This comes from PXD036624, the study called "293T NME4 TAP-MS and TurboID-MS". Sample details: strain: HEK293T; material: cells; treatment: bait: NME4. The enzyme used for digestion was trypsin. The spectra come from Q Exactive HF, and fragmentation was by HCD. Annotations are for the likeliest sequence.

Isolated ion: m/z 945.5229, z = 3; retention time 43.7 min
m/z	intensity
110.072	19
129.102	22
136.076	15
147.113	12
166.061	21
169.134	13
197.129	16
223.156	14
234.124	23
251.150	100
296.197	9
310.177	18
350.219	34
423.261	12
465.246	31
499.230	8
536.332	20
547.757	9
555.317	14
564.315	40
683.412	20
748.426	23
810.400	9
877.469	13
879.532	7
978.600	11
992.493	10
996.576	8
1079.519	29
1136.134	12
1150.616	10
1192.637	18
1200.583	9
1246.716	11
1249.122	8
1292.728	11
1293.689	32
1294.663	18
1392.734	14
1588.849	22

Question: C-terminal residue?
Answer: Residue: lysine (K).

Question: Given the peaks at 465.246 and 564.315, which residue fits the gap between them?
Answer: Spacing 99.069 -> valine (V), residue mass 99.068.

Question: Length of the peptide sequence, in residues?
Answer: The peptide is 25 residues long.

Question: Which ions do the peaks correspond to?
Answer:
147.113  y1
310.177  y2
423.261  y3
748.426  y6
877.469  y7
992.493  y8
1079.519  y9
1392.734  y12
1588.849  y14
1136.134  y20^2
251.150  b2
350.219  b3
465.246  b4
564.315  b5
1246.716  b11
129.102  y1-H2O
223.156  a2
169.134  int VP-CO
197.129  int VP
296.197  int PVV
555.317  int PKDLT
683.412  int PKDLTK
110.072  immonium H
136.076  immonium Y

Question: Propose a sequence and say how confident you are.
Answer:
* LHVDVPKDLTKPVVTISDEPDILYK - 99%

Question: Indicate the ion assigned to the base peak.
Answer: The peak at m/z 251.150 is b2: the first 2 residues (LH), charge 1+.

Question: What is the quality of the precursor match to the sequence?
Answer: The computed m/z is 945.5232; the error is therefore -0.3 ppm.